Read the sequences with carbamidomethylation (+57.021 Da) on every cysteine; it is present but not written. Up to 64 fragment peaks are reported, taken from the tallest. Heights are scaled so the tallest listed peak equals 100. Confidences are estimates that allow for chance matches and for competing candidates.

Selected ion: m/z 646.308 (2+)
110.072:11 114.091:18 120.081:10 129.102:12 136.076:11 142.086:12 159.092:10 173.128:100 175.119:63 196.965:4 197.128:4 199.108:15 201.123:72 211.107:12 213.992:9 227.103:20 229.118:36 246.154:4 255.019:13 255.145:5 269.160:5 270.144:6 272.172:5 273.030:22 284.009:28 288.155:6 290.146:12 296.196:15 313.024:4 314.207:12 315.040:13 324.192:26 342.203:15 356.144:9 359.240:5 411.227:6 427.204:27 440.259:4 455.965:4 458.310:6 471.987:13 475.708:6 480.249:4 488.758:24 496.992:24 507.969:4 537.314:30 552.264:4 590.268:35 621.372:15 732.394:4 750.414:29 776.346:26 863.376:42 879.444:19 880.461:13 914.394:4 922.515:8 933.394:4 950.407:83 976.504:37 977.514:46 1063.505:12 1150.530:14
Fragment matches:
175.119 y1 +R
290.146 y2 +D
427.204 y3 +H
590.268 y4 +Y
776.346 y5 +W
863.376 y6 +S
950.407 y7 +S
475.708 y7++
1063.505 y8 +L
1150.530 y9 +S
142.086 b1 +(ac)-V
229.118 b2 +S
342.203 b3 +L
933.394 y7-NH3
211.107 b2-H2O
324.192 b3-H2O
411.227 b4-H2O
114.091 a1
201.123 a2
314.207 a3
270.144 int(SLS-H2O)
288.155 int(SLS)
110.072 imm. H
136.076 imm. Y
159.092 imm. W
Proposed peptide: (ac)-VSLSSWYHDR 0.99
Modifications: acetylation on the N-terminus
Monoisotopic mass: 1290.5993 Da
Explained intensity: 49%
Bonds covered: 9 of 9
Taxon: Homo sapiens
Order taken from the database: none

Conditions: Sample origin: Homo sapiens. The peptides result from digestion with trypsin. How were the ions fragmented? By HCD.